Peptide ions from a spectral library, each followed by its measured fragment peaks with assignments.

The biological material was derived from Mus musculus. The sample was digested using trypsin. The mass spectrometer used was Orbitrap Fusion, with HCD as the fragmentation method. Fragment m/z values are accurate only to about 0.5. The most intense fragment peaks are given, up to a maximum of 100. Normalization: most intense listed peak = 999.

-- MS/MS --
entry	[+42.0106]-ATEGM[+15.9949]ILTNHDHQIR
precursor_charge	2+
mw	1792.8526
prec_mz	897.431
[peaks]
129.11[126]
136.04[98]
157.01[70] (y1-18)
159.08[101]
175.06[130] (y1)
197.08[60] (b2-18)
204.14[47]
215.06[49] (b2)
254.14[43]
272.07[58]
284.86[48]
288.09[89] (y2)
316.18[42] (a3)
326.23[82] (b3-18)
338.21[104]
344.20[64] (b3)
383.13[54] (b4-18)
398.34[70] (y3-18)
401.20[239] (b4)
416.29[57] (y3)
435.16[46]
442.15[53]
483.68[44]
484.42[58]
513.24[79]
548.18[140] (b5)
553.31[292] (y4)
558.55[122]
567.32[96] (y9^2)
593.49[90]
614.63[68]
624.42[65]
661.40[109] (b6)
668.36[90] (y5)
669.58[65]
694.02[114]
725.95[115] (y12^2)
759.34[80]
760.59[61]
785.39[55]
786.43[54]
793.41[57]
856.77[250]
865.31[999]
865.94[532]
888.65[222] (prec-18^2)
919.41[149] (y7)
928.64[62]
943.66[67]
955.28[65]
976.59[73]
979.75[96]
1020.51[258] (y8)
1021.42[115] (y8+i)
1053.65[60]
1067.56[79]
1069.68[77]
1088.57[84]
1101.06[64]
1117.82[54]
1132.21[57]
1133.58[259] (y9)
1134.61[102] (y9+i)
1148.24[54]
1209.45[44]
1210.50[44]
1225.11[52]
1241.53[58] (b11)
1246.69[63] (y10)
1247.76[50] (y10+i)
1329.73[45]
1338.66[33]
1353.62[28]
1373.99[39]
1378.65[28] (b12)
1386.86[84]
1404.54[19]
1413.67[36]
1433.61[39] (y12-17)
1438.74[20]
1458.77[38]
1494.88[25]
1538.60[18]
1542.95[13]
1549.70[23]
1556.44[14]
1574.38[12]
1609.05[23]
1612.93[12]
1615.76[16]
1620.85[14]
1630.68[14]
1668.92[15]
1741.45[14]
Posterior probability: 99%

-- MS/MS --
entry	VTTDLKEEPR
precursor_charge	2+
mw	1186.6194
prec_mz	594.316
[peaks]
129.07[724]
130.00[285]
155.04[278]
156.98[467]
173.17[531] (a2)
175.10[311] (y1)
201.12[437] (b2)
203.13[201]
204.10[164]
242.13[169]
266.12[191]
272.14[999] (y2)
318.17[199]
386.34[215] (y6^2)
387.36[105]
390.03[93]
391.60[115]
399.21[139] (b4-18)
443.88[199] (y7^2)
458.30[281]
459.32[218]
485.09[241]
493.52[230]
494.44[838] (y8^2)
530.41[670] (b5 or y4)
544.61[853]
545.35[558]
585.65[488] (prec-18^2)
629.53[199]
639.35[236]
658.37[528] (y5)
659.41[210] (y5+i)
660.53[214]
691.35[307]
723.21[173]
736.01[141]
740.14[247]
754.05[188]
771.42[489] (y6)
775.54[292]
817.60[183]
828.38[113]
852.37[129]
858.49[131]
859.71[202]
886.55[331] (y7)
915.53[148]
916.44[169] (b8)
922.42[220]
923.46[139]
987.46[529] (y8)
988.50[381] (y8+i)
1013.96[88]
1041.50[59]
1042.53[62]
1050.51[58]
1088.56[119] (y9)
1089.67[102] (y9+i)
1102.68[28]
1104.44[37]
1117.42[23]
1124.46[31]
1153.65[23]
1172.51[24]
Posterior probability: 99%

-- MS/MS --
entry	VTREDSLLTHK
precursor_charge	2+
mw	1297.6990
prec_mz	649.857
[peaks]
129.19[171] (y1-18)
147.22[165] (y1)
155.10[141]
156.14[69]
172.21[147]
173.18[85]
200.26[143]
226.24[64]
239.20[67]
266.26[133] (y2-18)
270.21[64]
284.26[322] (y2)
327.24[68]
357.35[47] (b3)
371.62[87]
385.30[184] (y3)
398.36[195]
399.31[82]
406.78[54]
422.04[61]
443.18[48]
493.52[70]
495.36[90]
499.57[58]
535.08[408]
558.68[168]
568.14[192]
577.07[374] (b10^2)
585.87[433]
586.54[290]
601.42[173] (b5)
632.30[181]
640.88[701] (prec-18^2)
641.54[999]
643.47[547]
703.61[135]
709.62[159]
742.37[214]
743.35[224]
744.37[121]
753.13[127]
801.68[354] (b7)
802.51[131] (b7+i)
830.48[146]
842.43[137]
873.73[202]
874.35[92]
914.47[262] (b8)
915.48[141] (b8+i)
942.49[99] (y8)
943.46[145]
997.49[192]
998.47[111]
1015.54[441] (b9)
1016.50[242] (b9+i)
1043.55[58]
1044.53[108]
1045.51[68]
1057.51[124]
1115.55[72]
1116.68[45]
1152.59[120] (b10)
1153.56[100] (b10+i)
1170.59[77]
1171.58[57]
1243.67[24]
1244.73[28]
Posterior probability: 99%

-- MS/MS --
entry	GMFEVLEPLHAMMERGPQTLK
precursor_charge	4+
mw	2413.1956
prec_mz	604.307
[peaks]
120.22[336] (imm(F))
136.12[128]
161.08[173] (a2)
185.16[170]
187.14[186]
189.07[132] (b2)
201.14[128]
213.21[130]
215.13[158]
229.37[141]
249.13[359]
277.21[360]
336.28[75] (b3)
342.26[44]
345.21[281]
359.17[44]
376.20[95]
377.17[47]
458.31[408]
459.28[94]
465.35[97]
467.13[99] (y12^3)
489.05[62]
490.99[84]
537.06[418] (y14^3)
537.68[167]
557.43[415]
558.49[124]
574.24[434]
599.28[116]
617.69[183] (y16^3)
650.77[305] (y17^3)
688.36[344]
694.12[165] (y18^3)
700.12[242] (y12^2)
701.05[99]
706.52[127]
756.53[117] (y13^2)
792.37[103]
796.51[201]
805.07[999] (y14^2)
805.96[367]
814.59[430]
864.14[261]
869.59[322] (y15^2)
870.45[138]
902.30[53]
926.20[313] (y16^2)
927.09[147]
929.64[111]
975.64[215] (y17^2)
976.53[125]
1004.53[20]
1022.66[22]
1031.41[22]
1040.03[39] (y18^2)
1041.35[39]
1059.59[21] (y9)
1106.58[35]
1108.61[14]
1109.59[21]
1150.71[14]
1190.62[34] (y10)
1191.62[15] (y10+i)
1205.64[19]
1206.67[20]
1209.49[15]
1248.78[13]
1261.61[22] (y11)
1262.74[18] (y11+i)
1368.88[15]
1369.78[19]
1400.81[11]
Posterior probability: 99%

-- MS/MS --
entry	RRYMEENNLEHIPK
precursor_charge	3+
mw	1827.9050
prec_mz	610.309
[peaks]
129.15[23]
147.21[20] (y1)
149.05[23]
186.15[51]
221.09[128]
226.16[40] (y2-18)
239.06[52]
244.16[220] (y2)
281.10[51]
298.94[91]
300.00[22]
355.06[999]
356.02[216]
357.20[12]
371.04[42]
372.97[22]
415.06[65]
418.94[21]
489.04[33]
490.09[17]
491.74[70]
498.92[29]
520.23[48]
521.27[15]
529.41[21]
577.02[14]
588.50[15]
591.06[14]
603.70[22]
604.81[46]
607.02[20]
668.45[62]
736.93[202] (b11^2)
737.83[66]
779.55[86]
780.46[35]
793.49[280] (b12^2)
794.45[88]
804.35[41]
805.29[19]
895.32[28]
1008.41[84]
Posterior probability: 99%